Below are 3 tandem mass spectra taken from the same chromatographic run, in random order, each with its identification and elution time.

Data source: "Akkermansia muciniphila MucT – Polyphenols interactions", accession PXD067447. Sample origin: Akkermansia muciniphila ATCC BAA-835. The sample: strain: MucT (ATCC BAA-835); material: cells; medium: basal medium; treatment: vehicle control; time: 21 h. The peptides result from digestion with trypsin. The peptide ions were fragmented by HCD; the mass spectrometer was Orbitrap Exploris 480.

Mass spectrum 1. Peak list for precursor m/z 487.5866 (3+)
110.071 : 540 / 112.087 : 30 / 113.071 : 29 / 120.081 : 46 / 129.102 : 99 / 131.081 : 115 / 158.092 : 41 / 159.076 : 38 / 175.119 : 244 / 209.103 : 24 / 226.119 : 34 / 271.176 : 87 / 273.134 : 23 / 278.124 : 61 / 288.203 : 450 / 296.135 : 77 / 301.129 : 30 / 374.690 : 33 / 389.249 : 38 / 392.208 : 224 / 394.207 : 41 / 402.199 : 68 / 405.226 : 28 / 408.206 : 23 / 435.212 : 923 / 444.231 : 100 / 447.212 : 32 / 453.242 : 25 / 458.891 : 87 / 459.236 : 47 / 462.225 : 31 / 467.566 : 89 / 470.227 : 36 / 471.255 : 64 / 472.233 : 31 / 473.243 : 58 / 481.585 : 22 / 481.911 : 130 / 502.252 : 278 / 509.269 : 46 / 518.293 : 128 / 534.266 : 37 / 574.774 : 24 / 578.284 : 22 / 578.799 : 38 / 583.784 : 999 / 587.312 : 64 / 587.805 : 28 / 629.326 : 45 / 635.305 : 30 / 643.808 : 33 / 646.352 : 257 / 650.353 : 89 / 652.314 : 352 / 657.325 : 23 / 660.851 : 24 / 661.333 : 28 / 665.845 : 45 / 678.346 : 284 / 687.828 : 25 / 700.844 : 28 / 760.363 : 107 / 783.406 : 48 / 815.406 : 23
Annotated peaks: 175.119 = y(1); 288.203 = y(2); 389.249 = y(3); 518.293 = y(4); 646.352 = y(5); 783.406 = y(6); 392.208 = y(6)(2+); 509.269 = y(8)(2+); 587.312 = y(9)(2+); 660.851 = y(10)(2+); 444.231 = b(3); 678.346 = b(5); 815.406 = b(6); 408.206 = b(6)(2+); 472.233 = b(7)(2+); 158.092 = y(1)-17; 271.176 = y(2)-17; 629.326 = y(5)-17; 578.799 = y(9)-17(2+); 635.305 = b(10)-17(2+); 113.071 = a(1); 650.353 = a(5); 481.585 = precursor-18(3+); 481.911 = precursor-17(3+); 110.071 = imm H; 112.087 = imm R-17; 120.081 = imm F
Top candidate: [+26.0157]-NFRPHHQETIR
Confidence: strong
Recorded at 10.9 min

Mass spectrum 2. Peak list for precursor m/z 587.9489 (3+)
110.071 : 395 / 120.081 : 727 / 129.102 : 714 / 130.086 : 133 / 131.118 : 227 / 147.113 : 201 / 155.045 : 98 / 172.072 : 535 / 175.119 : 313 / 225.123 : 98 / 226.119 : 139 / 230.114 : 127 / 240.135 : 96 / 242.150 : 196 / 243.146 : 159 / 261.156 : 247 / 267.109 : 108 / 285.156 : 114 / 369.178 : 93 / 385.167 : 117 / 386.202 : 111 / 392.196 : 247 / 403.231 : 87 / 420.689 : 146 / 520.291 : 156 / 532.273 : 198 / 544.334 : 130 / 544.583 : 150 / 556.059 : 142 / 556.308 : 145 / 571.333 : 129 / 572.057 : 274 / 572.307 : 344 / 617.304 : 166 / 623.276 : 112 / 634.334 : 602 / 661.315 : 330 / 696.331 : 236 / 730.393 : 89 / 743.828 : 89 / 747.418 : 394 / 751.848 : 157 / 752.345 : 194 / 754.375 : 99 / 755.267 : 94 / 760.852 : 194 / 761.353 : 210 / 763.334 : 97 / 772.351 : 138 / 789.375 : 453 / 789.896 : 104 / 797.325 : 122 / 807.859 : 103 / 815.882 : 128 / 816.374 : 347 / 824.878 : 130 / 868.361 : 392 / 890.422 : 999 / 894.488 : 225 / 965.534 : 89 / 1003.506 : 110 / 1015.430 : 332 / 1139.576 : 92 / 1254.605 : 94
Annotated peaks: 147.113 = y(1); 261.156 = y(2); 392.196 = y(3); 520.291 = y(4); 634.334 = y(5); 747.418 = y(6); 894.488 = y(7); 1139.576 = y(9); 1254.605 = y(10); 696.331 = y(11)(2+); 760.852 = y(12)(2+); 824.878 = y(13)(2+); 242.150 = b(2); 623.276 = b(5); 797.325 = b(6); 868.361 = b(7); 1015.430 = b(8); 129.102 = y(1)-18; 130.086 = y(1)-17; 243.146 = y(2)-18; 617.304 = y(5)-17; 730.393 = y(6)-17; 751.848 = y(12)-18(2+); 752.345 = y(12)-17(2+); 815.882 = y(13)-18(2+); 816.374 = y(13)-17(2+); 225.123 = b(2)-17; 267.109 = internal EH; 110.071 = imm H; 120.081 = imm F; 761.353 = y(12)(2+)+i
Top candidate: IQEHDC[+71.0371]AFINKMNK
Confidence: strong
Recorded at 15.9 min

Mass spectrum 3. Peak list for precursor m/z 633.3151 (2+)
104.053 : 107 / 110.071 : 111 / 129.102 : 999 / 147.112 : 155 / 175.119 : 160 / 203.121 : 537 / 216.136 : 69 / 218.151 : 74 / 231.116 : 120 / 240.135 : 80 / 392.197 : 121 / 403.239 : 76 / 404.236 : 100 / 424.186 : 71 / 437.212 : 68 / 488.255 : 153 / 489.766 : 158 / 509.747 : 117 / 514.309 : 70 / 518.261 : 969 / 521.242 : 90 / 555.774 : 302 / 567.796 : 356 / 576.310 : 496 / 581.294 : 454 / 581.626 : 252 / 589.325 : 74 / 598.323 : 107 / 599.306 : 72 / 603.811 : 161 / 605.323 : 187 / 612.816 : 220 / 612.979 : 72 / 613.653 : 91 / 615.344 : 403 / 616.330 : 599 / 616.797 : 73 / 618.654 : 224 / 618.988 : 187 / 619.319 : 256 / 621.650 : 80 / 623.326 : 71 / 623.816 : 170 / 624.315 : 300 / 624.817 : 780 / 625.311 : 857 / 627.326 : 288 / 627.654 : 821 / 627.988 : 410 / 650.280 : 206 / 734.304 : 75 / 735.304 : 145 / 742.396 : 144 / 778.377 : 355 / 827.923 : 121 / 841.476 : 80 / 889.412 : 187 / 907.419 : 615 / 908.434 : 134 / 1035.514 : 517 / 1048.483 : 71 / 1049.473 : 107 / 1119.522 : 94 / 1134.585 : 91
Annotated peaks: 147.112 = y(1); 218.151 = y(2); 392.197 = y(3); 521.242 = y(4); 650.280 = y(5); 778.377 = y(6); 907.419 = y(7); 1035.514 = y(8); 518.261 = y(8)(2+); 1134.585 = y(9); 567.796 = y(9)(2+); 231.116 = b(2); 488.255 = b(4); 1048.483 = b(8); 1119.522 = b(9); 129.102 = y(1)-18; 889.412 = y(7)-18; 509.747 = y(8)-17(2+); 203.121 = a(2); 624.315 = precursor-18(2+); 104.053 = imm M
Top candidate: MVKEKEEC[+71.0371]AK
Confidence: strong
Recorded at 7.0 min